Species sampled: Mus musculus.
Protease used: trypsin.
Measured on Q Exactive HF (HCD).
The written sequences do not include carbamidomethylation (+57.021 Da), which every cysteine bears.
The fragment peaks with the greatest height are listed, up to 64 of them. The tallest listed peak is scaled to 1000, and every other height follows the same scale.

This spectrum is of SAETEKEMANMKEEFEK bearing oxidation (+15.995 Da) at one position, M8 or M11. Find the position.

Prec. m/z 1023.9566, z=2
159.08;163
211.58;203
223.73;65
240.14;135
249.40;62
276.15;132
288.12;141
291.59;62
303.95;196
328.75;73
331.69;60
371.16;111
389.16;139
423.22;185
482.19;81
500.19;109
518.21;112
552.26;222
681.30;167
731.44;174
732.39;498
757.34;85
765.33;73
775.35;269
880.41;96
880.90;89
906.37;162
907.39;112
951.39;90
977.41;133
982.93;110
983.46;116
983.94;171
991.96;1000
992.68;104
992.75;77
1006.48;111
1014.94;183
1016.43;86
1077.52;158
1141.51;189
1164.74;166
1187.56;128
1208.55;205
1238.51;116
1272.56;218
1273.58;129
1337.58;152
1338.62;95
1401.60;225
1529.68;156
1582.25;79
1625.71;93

The observation of b8+ at 906.37, b9+ at 977.41 and y9+ at 1141.51 is consistent with M11 and inconsistent with M8. The position is M11, as in SAETEKEMANM(ox)KEEFEK.

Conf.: 99%
Fragment annotation:
775.35 → b7+
1401.60 → y11+
552.26 → y4+
1272.56 → y10+
1208.55 → y10-CH4SO+
1141.51 → y9+
423.22 → y3+
1014.94 → precursor-H2O++
681.30 → y5+
159.08 → b2+
906.37 → b8+
1077.52 → y9-CH4SO+
1529.68 → y12+
288.12 → b3+
389.16 → b4+
977.41 → b9+
276.15 → y2+
1238.51 → b11+
518.21 → b5+
371.16 → b4-H2O+
1006.48 → y8-CH4SO+
500.19 → b5-H2O+
880.41 → y14++
757.34 → b7-H2O+